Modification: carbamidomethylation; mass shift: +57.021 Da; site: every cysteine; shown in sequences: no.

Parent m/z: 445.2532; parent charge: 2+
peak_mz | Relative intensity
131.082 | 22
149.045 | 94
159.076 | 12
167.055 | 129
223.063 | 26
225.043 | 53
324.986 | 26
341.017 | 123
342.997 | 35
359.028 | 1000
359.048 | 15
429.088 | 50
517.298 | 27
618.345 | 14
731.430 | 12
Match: SALTPTTAK [high]
Mods: none
Chemical formula: C38H68N10O14
Calculated monoisotopic mass: 888.4916 Da
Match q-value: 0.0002
Taxon: Phaffia rhodozyma
Precursor neutral mass: 888.492 Da
Residues whose order the peaks leave open: S1-A2, P5-K9
Peaks accounted for:
131.082 → a2
159.076 → b2
517.298 → y5
618.345 → y6
731.430 → y7

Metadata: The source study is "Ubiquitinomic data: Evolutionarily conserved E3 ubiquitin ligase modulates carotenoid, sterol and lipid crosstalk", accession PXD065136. Organism: Phaffia rhodozyma. enzyme=trypsin. Precursors were fragmented using HCD; instrument: Q Exactive HF-X.